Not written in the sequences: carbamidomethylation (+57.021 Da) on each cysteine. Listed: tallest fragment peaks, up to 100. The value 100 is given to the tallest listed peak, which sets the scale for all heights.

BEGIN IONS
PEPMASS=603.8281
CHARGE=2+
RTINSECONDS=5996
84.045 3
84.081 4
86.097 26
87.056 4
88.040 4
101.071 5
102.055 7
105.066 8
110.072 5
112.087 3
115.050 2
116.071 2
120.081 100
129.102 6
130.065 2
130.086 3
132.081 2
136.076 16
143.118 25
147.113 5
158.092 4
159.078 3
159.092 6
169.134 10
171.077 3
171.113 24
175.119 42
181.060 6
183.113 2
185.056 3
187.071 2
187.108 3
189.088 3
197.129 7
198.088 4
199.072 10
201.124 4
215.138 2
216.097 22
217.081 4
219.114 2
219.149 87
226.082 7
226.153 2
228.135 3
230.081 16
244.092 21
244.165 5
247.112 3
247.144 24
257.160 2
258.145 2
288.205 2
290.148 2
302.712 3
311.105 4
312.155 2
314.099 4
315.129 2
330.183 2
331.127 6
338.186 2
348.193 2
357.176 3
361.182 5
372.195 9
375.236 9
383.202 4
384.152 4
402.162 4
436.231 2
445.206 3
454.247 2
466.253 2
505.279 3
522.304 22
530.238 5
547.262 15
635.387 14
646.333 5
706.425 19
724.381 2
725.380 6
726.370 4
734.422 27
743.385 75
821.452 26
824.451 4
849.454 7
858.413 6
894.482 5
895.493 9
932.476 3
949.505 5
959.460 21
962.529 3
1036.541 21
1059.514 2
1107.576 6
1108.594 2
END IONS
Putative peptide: VASQDAIFSIR
Confidence: very strong, 99%
Alternatives: n/a
PTMs: none | Molecular formula: C53H87N15O17 | Calculated monoisotopic mass: 1205.6404 Da | Error: +1.0 ppm | Matched intensity: 40% | Backbone bonds with an ion: 10 of 10 | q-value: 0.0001 | Organism: Caenorhabditis elegans | Neutral mass: 1205.642 Da | Order not fixed by the main ion series: none
Fragment ions: 84.045 = imm. Q-NH3 | 86.097 = imm. L/I | 88.040 = imm. D | 101.071 = imm. Q | 112.087 = imm. R-NH3 | 120.081 = imm. F | 143.118 = a2 | 158.092 = y1-NH3 | 171.113 = b2 | 175.119 = y1 | 258.145 = b3 | 288.205 = y2 | 315.129 = internal-QDA | 330.183 = internal-IFS-H2O | 331.127 = internal-SQD | 348.193 = internal-IFS | 375.236 = y3 | 402.162 = internal-ASQD | 466.253 = y8-H2O 2+ | 505.279 = y4-NH3 | 522.304 = y4 | 635.387 = y5 | 706.425 = y6 | 821.452 = y7 | 932.476 = y8-NH3 | 949.505 = y8 | 1036.541 = y9 | 1107.576 = y10

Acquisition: Species listed for the study: Caenorhabditis elegans and Homo sapiens. Proteins were digested with trypsin. Setup: Q Exactive HF, HCD.